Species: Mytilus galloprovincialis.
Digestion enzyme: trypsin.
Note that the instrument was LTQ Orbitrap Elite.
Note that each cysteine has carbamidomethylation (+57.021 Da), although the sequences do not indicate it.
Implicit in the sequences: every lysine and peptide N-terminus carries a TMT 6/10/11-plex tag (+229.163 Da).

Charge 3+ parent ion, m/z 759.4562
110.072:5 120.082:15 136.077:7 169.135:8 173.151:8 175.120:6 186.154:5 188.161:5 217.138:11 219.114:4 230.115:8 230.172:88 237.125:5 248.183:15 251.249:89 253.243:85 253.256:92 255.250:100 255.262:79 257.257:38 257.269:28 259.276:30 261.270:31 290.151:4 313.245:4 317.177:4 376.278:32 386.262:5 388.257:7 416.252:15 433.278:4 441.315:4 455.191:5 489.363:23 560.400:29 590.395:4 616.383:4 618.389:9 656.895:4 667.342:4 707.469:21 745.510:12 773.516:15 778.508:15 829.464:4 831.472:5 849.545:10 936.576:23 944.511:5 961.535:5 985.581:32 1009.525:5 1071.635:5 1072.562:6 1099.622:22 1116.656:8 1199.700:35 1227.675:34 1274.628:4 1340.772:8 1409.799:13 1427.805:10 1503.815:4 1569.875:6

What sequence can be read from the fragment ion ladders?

For precursor m/z 759.4562 and charge 3+: neutral mass 2275.347 Da.

y series read C-terminus first; origin at water plus a proton (19.018):
y1 376.278: +357.260 = K(+229.16)
y2 489.363: +113.085 = L/I
y3 560.400: +71.037 = A
y4 707.469: +147.069 = F
y5 778.508: +71.039 = A
y6 849.545: +71.037 = A
y7 936.576: +87.031 = S
Subtract the last y ion from the whole peptide (MH+): 1339.78 = a stretch of undetermined residues

b ladder, starting at 1.007 for a proton, read from the N-terminus:
b1 416.252: +415.245 = W with the terminal +229.16
b2 773.516: +357.264 = K(+229.16)
b4 985.581: +212.065 = a gap consistent with D + P
b5 1099.622: +114.041 = N
b6 1227.675: +128.053 = Q
b7 1340.772: +113.097 = L/I
b8 1427.805: +87.033 = S
b10 1569.875: +142.070 = a mass that would fit A + A

What the steps support is WK[212.065]NQLSAAFALK; they leave the rest open. L is written for L/I.

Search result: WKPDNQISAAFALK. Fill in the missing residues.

Gap 212.065 -> PD (212.080)
The peptide's calculated mass is 2275.330 Da.

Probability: 0.99
Fragment ions:
m/z 376.278: y1 +K
m/z 489.363: y2 +L
m/z 560.400: y3 +A
m/z 707.469: y4 +F
m/z 778.508: y5 +A
m/z 849.545: y6 +A
m/z 936.576: y7 +S
m/z 1503.815: y12
m/z 416.252: b1 +W
m/z 773.516: b2 +K
m/z 985.581: b4 +PD
m/z 1099.622: b5 +N
m/z 1227.675: b6 +Q
m/z 1340.772: b7 +I
m/z 1427.805: b8 +S
m/z 1569.875: b10 +AA
m/z 1409.799: b8-H2O
m/z 388.257: a1
m/z 745.510: a2
m/z 1071.635: a5
m/z 1199.700: a6
m/z 230.115: int. SAA
m/z 290.151: int. AAF
m/z 455.191: int. PDNQ
m/z 120.082: Imm-F
m/z 230.172: intact tag